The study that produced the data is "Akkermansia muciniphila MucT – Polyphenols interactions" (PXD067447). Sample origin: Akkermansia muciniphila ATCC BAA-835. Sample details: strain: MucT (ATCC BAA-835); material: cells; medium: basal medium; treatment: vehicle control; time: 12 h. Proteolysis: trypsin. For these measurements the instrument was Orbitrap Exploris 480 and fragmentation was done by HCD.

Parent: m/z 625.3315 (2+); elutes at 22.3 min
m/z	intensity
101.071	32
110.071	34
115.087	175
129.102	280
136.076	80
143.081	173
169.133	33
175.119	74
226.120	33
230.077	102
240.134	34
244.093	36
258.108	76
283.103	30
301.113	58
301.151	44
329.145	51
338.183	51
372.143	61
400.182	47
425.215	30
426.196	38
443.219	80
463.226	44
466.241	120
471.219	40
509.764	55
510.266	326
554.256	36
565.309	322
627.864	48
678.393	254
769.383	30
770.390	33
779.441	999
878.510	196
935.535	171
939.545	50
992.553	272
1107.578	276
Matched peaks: y(1) +R at 175.119, y(2) +Y at 338.183, y(3) +Q at 466.241, y(4) +V at 565.309, y(5) +I at 678.393, y(6) +T at 779.441, y(7) +V at 878.510, y(8) +G at 935.535, y(9) +G at 992.553, y(10) +D at 1107.578, b(2) +AA at 143.081, b(3) +D at 258.108, b(6) +GGV at 471.219, b(7)-H2O at 554.256, a(2) at 115.087, int(DGG) at 230.077, int(ADG) at 244.093, int(ADGG) at 301.113, int(DGGV) at 329.145, immonium Q at 101.071, immonium Y at 136.076
Matches:
* AADGGVTIVQYR (confidence 99%)
Modifications: none
Theoretical neutral mass: 1248.6463 Da
Error: +1.8 ppm
Explained intensity: 73%
Cleavages seen: 10 of 11
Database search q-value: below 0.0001
Neutral mass: 1248.648 Da
Order not shown by the fragments: none